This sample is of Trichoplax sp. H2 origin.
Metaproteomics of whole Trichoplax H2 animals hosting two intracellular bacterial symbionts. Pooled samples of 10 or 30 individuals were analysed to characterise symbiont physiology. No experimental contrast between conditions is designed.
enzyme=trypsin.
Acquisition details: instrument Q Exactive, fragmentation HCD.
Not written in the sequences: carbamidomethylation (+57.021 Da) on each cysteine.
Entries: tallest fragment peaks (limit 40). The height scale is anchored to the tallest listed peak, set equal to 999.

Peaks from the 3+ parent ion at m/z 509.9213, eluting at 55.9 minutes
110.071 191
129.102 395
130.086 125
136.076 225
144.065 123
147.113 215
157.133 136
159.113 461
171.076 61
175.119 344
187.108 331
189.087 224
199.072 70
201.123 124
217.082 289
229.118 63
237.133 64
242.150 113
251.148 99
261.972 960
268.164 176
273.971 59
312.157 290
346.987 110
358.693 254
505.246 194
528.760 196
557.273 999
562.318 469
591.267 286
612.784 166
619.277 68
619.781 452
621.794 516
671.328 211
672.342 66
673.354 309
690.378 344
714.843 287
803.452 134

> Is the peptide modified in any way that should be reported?
No.

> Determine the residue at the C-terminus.
R, that is, arginine.

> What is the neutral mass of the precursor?
The expression (m/z − 1.00728) × 3 evaluates to 1526.742 Da.

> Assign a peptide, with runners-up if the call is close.
  VSVEGPAGDANAERR 99%

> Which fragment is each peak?
a2 = 159.113; y1 = 175.119; b2 = 187.108; b3-H2O = 268.164; y6++ = 358.693; y10++ = 528.760; y11++ = 557.273; y12-H2O++ = 612.784; y12++ = 621.794; y13++ = 671.328; y14++ = 714.843

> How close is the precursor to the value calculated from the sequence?
theoretical_mz=509.9219; error=-1.1 ppm.

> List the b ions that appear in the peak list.
b2.

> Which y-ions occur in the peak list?
y1, y6, y10, y11, y12, y13 and y14.

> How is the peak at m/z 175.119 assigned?
You are looking at y1 at m/z 175.119, which corresponds to the last residue (R), charge 1+.